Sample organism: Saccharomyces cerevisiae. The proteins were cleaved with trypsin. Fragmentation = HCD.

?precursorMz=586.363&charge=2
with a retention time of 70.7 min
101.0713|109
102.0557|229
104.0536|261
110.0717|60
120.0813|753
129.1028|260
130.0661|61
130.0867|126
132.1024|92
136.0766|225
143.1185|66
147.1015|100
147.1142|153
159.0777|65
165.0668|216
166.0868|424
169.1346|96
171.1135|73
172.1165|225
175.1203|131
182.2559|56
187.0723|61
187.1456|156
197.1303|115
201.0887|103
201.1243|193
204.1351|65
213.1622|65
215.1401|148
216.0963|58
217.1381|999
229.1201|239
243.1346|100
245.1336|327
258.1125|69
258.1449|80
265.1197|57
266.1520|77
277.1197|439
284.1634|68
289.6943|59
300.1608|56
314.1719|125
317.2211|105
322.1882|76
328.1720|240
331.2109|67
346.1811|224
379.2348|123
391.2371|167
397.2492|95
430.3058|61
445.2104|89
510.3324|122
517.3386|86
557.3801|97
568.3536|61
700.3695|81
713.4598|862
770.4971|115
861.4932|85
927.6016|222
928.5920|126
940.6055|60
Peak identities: 147.1142 -> y(1) +K, 204.1351 -> y(2) +G, 317.2211 -> y(3) +L, 430.3058 -> y(4) +I, 517.3386 -> y(5) +S, 713.4598 -> y(7) +PV, 927.6016 -> y(9) +TI, 245.1336 -> b(2) +MI, 346.1811 -> b(3) +T, 129.1028 -> y(1)-H2O, 130.0867 -> y(1)-NH3, 328.1720 -> b(3)-H2O, 217.1381 -> a(2), 266.1520 -> PVS-H2O internal, 284.1634 -> PVS internal, 397.2492 -> IPVS internal, 510.3324 -> PVSIL internal, 104.0536 -> imm M
Top hit: MITIPVSILGK (very strong)
Chemical formula: C54H98N12O14S; Calculated monoisotopic mass: 1170.7046 Da; Matched intensity: 41%; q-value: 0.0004; Order not fixed by the main ion series: M1-I2, P5-V6